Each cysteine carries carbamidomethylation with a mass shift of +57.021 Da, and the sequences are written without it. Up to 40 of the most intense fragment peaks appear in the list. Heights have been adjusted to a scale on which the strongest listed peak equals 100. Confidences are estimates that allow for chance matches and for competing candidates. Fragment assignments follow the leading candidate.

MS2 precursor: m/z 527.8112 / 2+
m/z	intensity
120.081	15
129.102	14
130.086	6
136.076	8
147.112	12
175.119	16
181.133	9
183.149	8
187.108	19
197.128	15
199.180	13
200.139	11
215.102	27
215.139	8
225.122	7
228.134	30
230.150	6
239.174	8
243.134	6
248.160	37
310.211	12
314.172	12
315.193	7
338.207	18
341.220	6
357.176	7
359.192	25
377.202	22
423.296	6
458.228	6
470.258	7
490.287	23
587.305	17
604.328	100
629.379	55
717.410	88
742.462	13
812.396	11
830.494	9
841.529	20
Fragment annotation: 147.112 -> y(1), 248.160 -> y(2), 377.202 -> y(3), 490.287 -> y(4), 604.328 -> y(5), 717.410 -> y(6), 830.494 -> y(7), 225.122 -> b(2), 338.207 -> b(3), 129.102 -> y(1)-18, 130.086 -> y(1)-17, 230.150 -> y(2)-18, 359.192 -> y(3)-18, 587.305 -> y(5)-17, 197.128 -> a(2), 310.211 -> a(3), 200.139 -> int. IN-28, 215.139 -> int. IE-28, 228.134 -> int. IN, 243.134 -> int. IE, 341.220 -> int. IIN, 357.176 -> int. NIE, 470.258 -> int. INIE
Top candidate: [Gln->pyro-Glu]-QLIINIETK
Est. probability: 0.99
Lower-ranked matches: none
Theoretical neutral mass: 1053.6070 Da | Error: +0.8 ppm | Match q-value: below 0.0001 | Neutral mass: 1053.608 Da

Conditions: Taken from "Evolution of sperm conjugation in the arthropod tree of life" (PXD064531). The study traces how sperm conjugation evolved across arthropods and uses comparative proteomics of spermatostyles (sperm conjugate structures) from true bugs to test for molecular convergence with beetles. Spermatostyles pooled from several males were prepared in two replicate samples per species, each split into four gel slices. Sample conditions: organism: Cuerna striata; material: spermatostyles (pooled from several males); extract: SDS-PAGE gel slice, in-gel tryptic digest; fraction: gel slice 2. Protein cleavage by trypsin. Instrument of acquisition: Orbitrap Fusion Lumos.